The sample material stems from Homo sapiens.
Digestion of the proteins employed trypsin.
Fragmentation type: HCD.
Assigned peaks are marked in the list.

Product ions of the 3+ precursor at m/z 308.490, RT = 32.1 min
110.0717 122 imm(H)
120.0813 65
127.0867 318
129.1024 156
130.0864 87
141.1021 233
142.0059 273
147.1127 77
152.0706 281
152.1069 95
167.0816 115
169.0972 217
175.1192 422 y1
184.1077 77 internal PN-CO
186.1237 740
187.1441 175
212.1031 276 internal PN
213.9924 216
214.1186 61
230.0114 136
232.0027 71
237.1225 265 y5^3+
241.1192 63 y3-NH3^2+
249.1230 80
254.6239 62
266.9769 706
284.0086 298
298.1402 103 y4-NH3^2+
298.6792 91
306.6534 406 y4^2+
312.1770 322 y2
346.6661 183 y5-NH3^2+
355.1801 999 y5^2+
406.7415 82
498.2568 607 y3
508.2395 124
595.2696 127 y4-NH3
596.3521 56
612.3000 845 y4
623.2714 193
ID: N(+0.98)VPNWHR (tentative); else NVPNWHR via the M+1 peak (doubtful)
From protein: GTP-binding nuclear protein Ran (RAN, P62826); Taxon: Homo sapiens; Measured neutral mass: 922.448 Da